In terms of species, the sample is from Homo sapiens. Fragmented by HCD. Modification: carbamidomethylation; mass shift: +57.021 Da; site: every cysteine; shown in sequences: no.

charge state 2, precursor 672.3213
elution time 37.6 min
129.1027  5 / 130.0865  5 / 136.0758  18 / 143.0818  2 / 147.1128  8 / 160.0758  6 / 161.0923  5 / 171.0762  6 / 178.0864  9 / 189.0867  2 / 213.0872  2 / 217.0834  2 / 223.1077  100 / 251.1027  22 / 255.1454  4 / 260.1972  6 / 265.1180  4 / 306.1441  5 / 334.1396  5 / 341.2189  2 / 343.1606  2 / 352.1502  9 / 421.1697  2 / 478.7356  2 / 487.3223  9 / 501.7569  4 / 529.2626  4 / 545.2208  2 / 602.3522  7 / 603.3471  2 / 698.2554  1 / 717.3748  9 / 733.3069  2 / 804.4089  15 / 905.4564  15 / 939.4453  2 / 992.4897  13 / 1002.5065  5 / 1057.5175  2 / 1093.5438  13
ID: SYTSTSDDNLLK
Confidence in the match: 0.99
Alternative assignments: -
Elemental formula: C56H90N14O24 | Monoisotopic mass: 1342.6252 Da | Observed mass: 1342.628 Da
Annotated peaks:
- y1-H2O, 129.1027
- y1-NH3, 130.0865
- immonium Y, 136.0758
- y1, 147.1128
- internal TS-CO, 161.0923
- internal TS-H2O, 171.0762
- internal TS, 189.0867
- a2, 223.1077
- b2, 251.1027
- y2, 260.1972
- internal YT, 265.1180
- b3-H2O, 334.1396
- internal NLL, 341.2189
- internal DNL, 343.1606
- b3, 352.1502
- b4-H2O, 421.1697
- y4, 487.3223
- y5, 602.3522
- y6, 717.3748
- y7, 804.4089
- y8, 905.4564
- y9, 992.4897
- y10, 1093.5438